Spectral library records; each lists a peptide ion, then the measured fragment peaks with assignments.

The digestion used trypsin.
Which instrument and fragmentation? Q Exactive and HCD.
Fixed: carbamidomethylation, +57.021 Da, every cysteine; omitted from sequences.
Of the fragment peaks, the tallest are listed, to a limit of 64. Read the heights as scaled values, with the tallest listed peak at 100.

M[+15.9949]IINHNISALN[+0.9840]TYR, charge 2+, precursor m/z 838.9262
129.102	10	?
136.076	10	imm(Y)
169.133	31	?
175.119	57	y1
197.128	16	b2-CH4SO
233.132	100	a2
235.083	9	?
252.109	32	int(NH)
261.127	55	b2
274.187	9	?
310.212	10	b3-CH4SO
365.193	10	int(INH)
374.211	36	b3
380.112	13	?
388.230	18	?
428.079	13	?
439.230	79	y3
479.237	11	int(INHN)
516.289	26	?
527.147	14	?
533.319	11	?
554.257	15	y4
561.314	12	b5-CH4SO
574.807	17	?
595.302	32	y10++
616.325	12	?
616.825	13	?
625.312	12	b5
643.811	11	y11-NH3++
644.384	22	?
648.324	17	?
648.824	23	?
652.323	23	y11++
667.340	13	y5
671.841	9	?
672.340	16	?
675.356	15	b6-CH4SO
680.846	13	?
681.347	14	?
700.353	16	y12-NH3++
703.839	9	?
704.340	11	?
708.865	23	y12++
712.845	14	?
713.347	15	?
738.378	21	y6
739.361	13	b6
757.466	19	?
793.412	12	?
798.413	37	?
806.926	79	p-CH4SO++
825.409	84	y7
830.414	22	p-NH3++
872.494	27	?
938.494	53	y8
1001.538	24	?
1035.512	10	y9-NH3
1052.537	99	y9
1148.608	18	?
1149.605	23	?
1189.596	60	y10
1286.611	13	y11-NH3
1303.639	64	y11
1416.723	24	y12
Est. probability: 99%

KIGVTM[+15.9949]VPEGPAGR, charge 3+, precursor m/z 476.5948
101.071	4	?
110.072	69	?
120.081	5	?
129.102	37	?
136.076	18	?
143.118	13	int(IG-CO)
147.113	4	?
155.081	5	int(GP)
158.092	5	y1-NH3
171.113	3	int(IG)
173.128	5	int(VT-CO)
175.119	20	y1
187.144	7	?
199.108	22	int(PE-CO)
200.619	8	y4++
201.123	10	int(VT)
223.108	18	?
225.098	12	?
226.119	4	int(GPA)
227.102	19	int(PE)
237.123	21	?
241.160	6	b5-H2O++
249.090	9	int(TM[+15.9949])
265.118	7	?
284.124	9	int(PEG)
300.681	4	?
303.177	15	y3
314.678	26	b6-H2O++
323.684	6	b6++
327.221	6	?
333.172	6	y7-H2O++
342.177	46	y7++
348.158	6	int(VTM[+15.9949])
370.281	4	a4
387.169	4	?
398.276	4	b4
400.230	16	y4
405.180	8	int(GVTM[+15.9949])
440.224	4	y5-NH3
457.252	69	y5
467.232	8	?
481.313	28	b5-H2O
499.324	10	b5
504.247	4	?
554.369	4	?
568.284	9	y6-H2O
574.295	7	?
582.361	13	b6-CH4SO
586.294	28	y6
618.367	4	a6
628.347	4	b6-H2O
646.359	27	b6
647.322	4	?
653.433	4	?
665.338	4	y7-H2O
666.319	4	y7-NH3
681.430	7	b7-CH4SO
683.347	100	y7
687.378	10	?
717.432	9	a7
727.375	8	?
745.428	13	b7
814.409	16	?
824.395	4	?
Est. probability: 99%